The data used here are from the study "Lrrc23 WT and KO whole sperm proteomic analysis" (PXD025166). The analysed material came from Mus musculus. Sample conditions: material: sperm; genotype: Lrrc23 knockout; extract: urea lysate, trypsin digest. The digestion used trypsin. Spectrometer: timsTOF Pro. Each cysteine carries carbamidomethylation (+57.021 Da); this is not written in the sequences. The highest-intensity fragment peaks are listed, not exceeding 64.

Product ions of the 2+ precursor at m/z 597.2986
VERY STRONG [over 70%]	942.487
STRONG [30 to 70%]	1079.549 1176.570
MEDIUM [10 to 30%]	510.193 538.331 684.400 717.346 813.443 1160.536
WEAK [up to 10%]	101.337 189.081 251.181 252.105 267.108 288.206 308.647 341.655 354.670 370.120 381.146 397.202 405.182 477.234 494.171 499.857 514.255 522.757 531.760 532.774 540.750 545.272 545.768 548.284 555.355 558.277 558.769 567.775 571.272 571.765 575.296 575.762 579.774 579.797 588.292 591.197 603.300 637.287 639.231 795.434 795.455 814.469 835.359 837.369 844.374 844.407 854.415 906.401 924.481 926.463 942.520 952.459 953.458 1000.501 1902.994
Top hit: NHEEEVS[-18.0106]VLR (prob. 85%)
Mods: dehydration on S7
Matched intensity: 49%
Bonds covered: 6 of 9
Peaks accounted for:
b2: 252.105
int. HE: 267.108
y2: 288.206
b3: 381.146
b4: 510.193
y9-NH3^2: 531.760
y5-NH3: 538.331
y5: 555.355
prec-H2O^2: 588.292
b5: 639.231
y6: 684.400
y7-H2O: 795.434
y7: 813.443
b8: 906.401
y8-H2O: 924.481
y8: 942.487
y9: 1079.549